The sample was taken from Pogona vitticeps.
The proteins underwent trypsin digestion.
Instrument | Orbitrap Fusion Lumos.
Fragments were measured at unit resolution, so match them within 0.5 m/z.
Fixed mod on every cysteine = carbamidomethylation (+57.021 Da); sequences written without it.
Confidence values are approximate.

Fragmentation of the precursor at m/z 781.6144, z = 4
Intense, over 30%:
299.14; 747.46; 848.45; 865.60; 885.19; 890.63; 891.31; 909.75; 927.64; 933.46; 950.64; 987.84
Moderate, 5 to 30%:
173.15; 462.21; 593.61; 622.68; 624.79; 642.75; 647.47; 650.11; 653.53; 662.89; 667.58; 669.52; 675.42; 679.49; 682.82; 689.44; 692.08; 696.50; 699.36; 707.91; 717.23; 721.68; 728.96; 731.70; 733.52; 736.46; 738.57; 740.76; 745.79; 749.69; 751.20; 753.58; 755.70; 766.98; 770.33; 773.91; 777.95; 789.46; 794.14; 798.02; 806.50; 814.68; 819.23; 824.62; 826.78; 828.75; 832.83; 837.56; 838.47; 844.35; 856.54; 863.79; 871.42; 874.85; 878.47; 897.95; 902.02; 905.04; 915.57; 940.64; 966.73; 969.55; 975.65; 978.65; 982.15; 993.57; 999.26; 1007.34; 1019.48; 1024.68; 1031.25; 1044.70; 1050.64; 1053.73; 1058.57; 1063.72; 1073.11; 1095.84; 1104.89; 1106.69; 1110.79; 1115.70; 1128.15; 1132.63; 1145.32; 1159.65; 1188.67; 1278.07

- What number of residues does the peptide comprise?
  It contains 27 residues.

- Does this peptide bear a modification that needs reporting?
  No, nothing to report.

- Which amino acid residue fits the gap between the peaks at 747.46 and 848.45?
  Taking the difference yields 100.99, in agreement with threonine (T), residue mass 101.05.

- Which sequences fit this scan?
  - YYQGGTYTEKDAAPHGHDNGITWVTWR | 0.99

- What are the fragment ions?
  m/z 299.14: a2
m/z 462.21: y3
m/z 689.44: b12(2+)
m/z 747.46: y5
m/z 848.45: y6
m/z 890.63: y24(3+)
m/z 909.75: y16(2+)
m/z 933.46: y25(3+)
m/z 1031.25: y18(2+)
m/z 1053.73: b19(2+)
m/z 1095.84: y19(2+)
m/z 1132.63: y9
m/z 1278.07: y22(2+)